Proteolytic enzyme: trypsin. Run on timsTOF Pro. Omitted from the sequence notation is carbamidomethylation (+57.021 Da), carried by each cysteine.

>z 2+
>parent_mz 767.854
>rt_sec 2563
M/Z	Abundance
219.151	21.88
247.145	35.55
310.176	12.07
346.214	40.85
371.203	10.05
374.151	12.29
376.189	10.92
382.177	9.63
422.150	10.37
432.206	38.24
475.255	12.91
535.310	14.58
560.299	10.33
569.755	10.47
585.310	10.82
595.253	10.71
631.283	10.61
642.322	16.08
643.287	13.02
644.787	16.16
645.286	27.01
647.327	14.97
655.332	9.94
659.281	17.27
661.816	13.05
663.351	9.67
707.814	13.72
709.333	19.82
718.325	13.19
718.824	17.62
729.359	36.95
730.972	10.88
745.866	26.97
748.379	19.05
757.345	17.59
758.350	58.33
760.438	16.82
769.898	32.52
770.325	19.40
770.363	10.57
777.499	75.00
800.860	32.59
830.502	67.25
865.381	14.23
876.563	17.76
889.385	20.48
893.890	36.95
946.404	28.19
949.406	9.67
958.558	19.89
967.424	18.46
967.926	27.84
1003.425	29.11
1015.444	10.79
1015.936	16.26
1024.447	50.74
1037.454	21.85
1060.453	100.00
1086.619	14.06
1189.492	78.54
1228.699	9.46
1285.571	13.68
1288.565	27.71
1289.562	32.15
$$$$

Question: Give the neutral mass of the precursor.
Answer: It is 1533.693 Da, since (m/z − 1.00728) × 2 gives that value.

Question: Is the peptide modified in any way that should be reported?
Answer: No modification to report.

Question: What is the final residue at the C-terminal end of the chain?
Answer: It is lysine (K).

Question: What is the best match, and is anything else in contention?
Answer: VFVEGGGCSGFQYK (0.99)

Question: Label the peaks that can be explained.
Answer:
a2 219.15
b2 247.15
y2 310.18
b3 346.21
int. FVE 376.19
b4 475.26
y4 585.31
y11++ 595.25
y5 642.32
y12++ 644.79
y13++ 718.33
y13++ M+1 718.82
y6 729.36
y7 889.39
y8 946.40
y9 1003.43
y10 1060.45
y11 1189.49
y12 1288.57
y12 M+1 1289.56

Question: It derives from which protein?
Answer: Iron-sulfur cluster assembly 1 homolog, mitochondrial (EDS130_LOCUS23966, A0A814ANG0, Adineta ricciae), residues 55 to 68; number of other genes with the same peptide: 3.

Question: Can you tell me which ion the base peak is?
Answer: m/z 1060.453 corresponds to y10, i.e. the last 10 residues (GGGCSGFQYK), charge 1+.